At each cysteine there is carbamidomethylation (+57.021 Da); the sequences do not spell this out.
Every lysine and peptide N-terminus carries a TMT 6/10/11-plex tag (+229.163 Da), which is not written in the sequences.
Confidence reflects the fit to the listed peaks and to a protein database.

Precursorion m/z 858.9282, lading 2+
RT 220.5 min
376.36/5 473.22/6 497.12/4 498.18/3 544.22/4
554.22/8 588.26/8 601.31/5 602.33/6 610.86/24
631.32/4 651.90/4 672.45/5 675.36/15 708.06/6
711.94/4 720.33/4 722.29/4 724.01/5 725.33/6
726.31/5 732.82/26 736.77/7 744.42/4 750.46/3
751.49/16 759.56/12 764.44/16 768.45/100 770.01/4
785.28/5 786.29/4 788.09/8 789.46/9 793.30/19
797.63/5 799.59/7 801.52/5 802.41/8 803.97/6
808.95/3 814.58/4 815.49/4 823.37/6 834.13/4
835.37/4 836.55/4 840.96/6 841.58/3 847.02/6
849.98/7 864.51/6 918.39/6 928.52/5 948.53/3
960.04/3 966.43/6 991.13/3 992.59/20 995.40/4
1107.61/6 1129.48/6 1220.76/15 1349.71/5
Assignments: {"y4": 497.12, "y6": 725.33, "y8": 966.43, "y9": 1129.48, "b5": 751.49, "b6": 864.51, "b7": 992.59, "b8": 1107.61, "b9": 1220.76, "b10": 1349.71, "y7-H2O": 835.37, "y8-H2O": 948.53, "a6": 836.55, "prec-H2O 2+": 849.98}
Potential peptides:
  VTSAYLQDIEDAY, 99%
Precursor mass error: -2.2 ppm; Explained intensity: 20%; Bonds covered: 7 of 12; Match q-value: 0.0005; Measured neutral mass: 1715.842 Da

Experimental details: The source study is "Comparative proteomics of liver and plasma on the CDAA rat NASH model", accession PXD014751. The sample under study is from Rattus norvegicus. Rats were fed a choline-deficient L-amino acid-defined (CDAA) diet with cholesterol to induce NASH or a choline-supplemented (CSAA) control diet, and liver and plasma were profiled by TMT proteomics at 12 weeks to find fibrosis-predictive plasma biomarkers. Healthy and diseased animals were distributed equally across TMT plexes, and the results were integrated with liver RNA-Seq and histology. The sample: strain: Han Wistar (RjHan:WI); time: 12 weeks on diet; diet: CDAA and CSAA animals mixed in one TMT plex. The protein sample was treated with trypsin for digestion. Measured on Orbitrap Fusion Lumos (CID). Fragment tolerance: 0.5 m/z.